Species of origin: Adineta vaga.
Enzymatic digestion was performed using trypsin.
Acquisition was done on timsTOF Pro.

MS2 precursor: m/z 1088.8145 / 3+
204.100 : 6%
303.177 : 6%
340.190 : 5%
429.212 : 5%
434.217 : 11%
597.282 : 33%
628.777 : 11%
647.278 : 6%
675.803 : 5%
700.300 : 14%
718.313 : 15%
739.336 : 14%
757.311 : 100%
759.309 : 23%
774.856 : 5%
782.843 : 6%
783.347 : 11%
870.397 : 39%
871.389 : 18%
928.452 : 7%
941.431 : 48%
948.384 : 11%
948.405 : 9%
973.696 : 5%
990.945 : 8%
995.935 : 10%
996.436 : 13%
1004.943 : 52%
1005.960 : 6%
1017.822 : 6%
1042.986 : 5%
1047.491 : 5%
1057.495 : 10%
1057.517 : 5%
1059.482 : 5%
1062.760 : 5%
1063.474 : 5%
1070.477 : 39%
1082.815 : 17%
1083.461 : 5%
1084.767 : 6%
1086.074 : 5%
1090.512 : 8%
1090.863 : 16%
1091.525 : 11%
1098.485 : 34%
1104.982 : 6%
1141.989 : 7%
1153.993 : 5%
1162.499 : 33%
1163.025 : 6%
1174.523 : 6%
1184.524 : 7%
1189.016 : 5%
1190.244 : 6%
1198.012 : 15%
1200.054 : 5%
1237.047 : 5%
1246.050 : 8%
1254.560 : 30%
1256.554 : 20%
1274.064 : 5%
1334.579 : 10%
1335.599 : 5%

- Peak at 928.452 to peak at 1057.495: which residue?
  The match is glutamate (E): gap 129.043, residue mass 129.043.

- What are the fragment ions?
  429.212 (int IWQ(+0.98)) | 434.217 (y3) | 597.282 (y4) | 628.777 (y9++) | 647.278 (b6) | 700.300 (b7-H2O) | 718.313 (b7) | 739.336 (b13++) | 757.311 (y5) | 782.843 (b14++) | 870.397 (y6) | 928.452 (b9) | 941.431 (y7) | 948.405 (b17++) | 995.935 (b18-H2O++) | 996.436 (b18-NH3++) | 1004.943 (b18++) | 1057.495 (b10) | 1070.477 (y8) | 1082.815 (precursor-H2O+++) | 1153.993 (b20-NH3++) | 1162.499 (b20++) | 1189.016 (b21-H2O++) | 1198.012 (b21++) | 1246.050 (b22-NH3++) | 1254.560 (b22++) | 1256.554 (y9) | 1274.064 (y20++) | 1334.579 (b23++)

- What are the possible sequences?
  TFHSSSAPLEYEQSSEDIWQ(+0.98)AIC(+57.02)YC(+57.02)VR
Est. probability: 99%